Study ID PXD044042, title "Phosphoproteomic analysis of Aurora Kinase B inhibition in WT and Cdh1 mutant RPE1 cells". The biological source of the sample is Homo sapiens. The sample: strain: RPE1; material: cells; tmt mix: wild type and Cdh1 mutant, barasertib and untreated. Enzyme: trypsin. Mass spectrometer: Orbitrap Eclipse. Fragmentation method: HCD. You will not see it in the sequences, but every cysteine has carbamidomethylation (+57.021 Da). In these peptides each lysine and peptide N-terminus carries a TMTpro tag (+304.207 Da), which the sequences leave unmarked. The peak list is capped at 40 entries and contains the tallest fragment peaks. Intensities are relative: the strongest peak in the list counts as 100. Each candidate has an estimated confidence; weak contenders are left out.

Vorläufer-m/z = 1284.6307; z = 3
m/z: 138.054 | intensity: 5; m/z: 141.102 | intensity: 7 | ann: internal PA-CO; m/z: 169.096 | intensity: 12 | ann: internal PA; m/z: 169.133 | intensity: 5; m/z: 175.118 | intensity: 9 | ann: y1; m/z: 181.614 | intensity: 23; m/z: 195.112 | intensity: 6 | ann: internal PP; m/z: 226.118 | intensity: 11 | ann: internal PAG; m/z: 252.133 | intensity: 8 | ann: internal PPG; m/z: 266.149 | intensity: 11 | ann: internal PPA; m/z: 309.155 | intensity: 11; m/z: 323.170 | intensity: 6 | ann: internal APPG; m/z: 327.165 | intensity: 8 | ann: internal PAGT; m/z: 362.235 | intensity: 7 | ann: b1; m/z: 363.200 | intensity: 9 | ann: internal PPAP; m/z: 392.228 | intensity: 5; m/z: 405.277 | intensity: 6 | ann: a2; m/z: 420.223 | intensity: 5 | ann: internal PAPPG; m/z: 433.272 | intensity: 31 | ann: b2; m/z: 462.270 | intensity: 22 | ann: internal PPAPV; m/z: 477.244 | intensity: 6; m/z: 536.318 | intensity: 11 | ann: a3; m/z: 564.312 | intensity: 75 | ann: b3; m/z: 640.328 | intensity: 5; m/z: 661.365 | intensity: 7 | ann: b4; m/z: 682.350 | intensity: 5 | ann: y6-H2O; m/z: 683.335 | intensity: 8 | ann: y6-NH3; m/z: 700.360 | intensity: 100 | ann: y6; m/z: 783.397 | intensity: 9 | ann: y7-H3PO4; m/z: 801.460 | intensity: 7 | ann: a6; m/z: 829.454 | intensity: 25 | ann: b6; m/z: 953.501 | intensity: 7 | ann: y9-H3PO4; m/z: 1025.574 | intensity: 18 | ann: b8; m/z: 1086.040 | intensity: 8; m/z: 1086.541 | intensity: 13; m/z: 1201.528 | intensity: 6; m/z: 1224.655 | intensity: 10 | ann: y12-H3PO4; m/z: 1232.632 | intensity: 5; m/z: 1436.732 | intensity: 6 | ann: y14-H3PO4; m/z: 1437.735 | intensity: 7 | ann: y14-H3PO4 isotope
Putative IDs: {"GAMPPAPVPAGTPAPPGPATM(ox)MPDGTLGLT(ph)PPTTER": 0.90}
Modified residues: oxidation on M21 and phosphorylation on T30 | Calculated monoisotopic mass: 3850.8670 Da | Precursor mass error: +0.9 ppm | Intensity explained: 83% | Species: Homo sapiens | Neutral mass: 3850.870 Da | Order taken from the database: P5-A6, P7-V8, P9-T30, P31-E35